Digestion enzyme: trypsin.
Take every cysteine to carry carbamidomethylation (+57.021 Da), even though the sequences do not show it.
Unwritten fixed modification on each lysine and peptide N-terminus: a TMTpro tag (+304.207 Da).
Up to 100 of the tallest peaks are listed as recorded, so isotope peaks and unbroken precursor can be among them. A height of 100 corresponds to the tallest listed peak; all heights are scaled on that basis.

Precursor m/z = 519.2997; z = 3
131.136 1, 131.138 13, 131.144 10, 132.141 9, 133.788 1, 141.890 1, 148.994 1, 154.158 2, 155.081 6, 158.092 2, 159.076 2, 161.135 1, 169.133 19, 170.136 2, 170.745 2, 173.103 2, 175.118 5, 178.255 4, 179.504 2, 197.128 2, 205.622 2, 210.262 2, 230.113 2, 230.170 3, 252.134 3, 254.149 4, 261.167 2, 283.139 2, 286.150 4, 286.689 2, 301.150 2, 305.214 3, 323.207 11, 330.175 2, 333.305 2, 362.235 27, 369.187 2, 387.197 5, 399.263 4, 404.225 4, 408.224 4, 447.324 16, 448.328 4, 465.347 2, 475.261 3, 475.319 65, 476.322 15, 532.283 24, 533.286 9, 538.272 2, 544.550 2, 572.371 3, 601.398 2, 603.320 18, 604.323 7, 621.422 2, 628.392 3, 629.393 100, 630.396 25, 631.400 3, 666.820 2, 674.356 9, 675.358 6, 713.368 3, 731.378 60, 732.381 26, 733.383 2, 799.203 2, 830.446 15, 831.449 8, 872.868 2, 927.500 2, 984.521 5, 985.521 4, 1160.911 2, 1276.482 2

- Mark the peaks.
  131.136 reporter, 131.138 reporter, 131.144 reporter, 132.141 reporter, 155.081 PG internal, 158.092 y1-NH3, 159.076 TG internal, 169.133 PV-CO internal, 170.136 PV-CO internal isotope, 175.118 y1, 197.128 PV internal, 230.113 GAT internal, 252.134 PGP internal, 254.149 GPV internal, 286.150 y3-NH3, 301.150 AGAT internal, 305.214 cleaved tag, 362.235 b1, 387.197 y4-NH3, 404.225 y4, 408.224 PGPVG internal, 447.324 a2, 448.328 a2 isotope, 475.261 y5, 475.319 b2, 476.322 b2 isotope, 532.283 y6, 533.286 y6 isotope, 572.371 b3, 601.398 a4, 603.320 y7, 604.323 y7 isotope, 629.393 b4, 630.396 b4 isotope, 631.400 b4 2nd isotope, 674.356 y8, 675.358 y8 isotope, 713.368 y9-H2O, 731.378 y9, 732.381 y9 isotope, 733.383 y9 2nd isotope, 830.446 y10, 831.449 y10 isotope, 927.500 y11, 984.521 y12, 985.521 y12 isotope

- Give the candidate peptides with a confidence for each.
  GIPGPVGAAGATGAR (firm, 99%)

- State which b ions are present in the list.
  b1, b2, b3 and b4.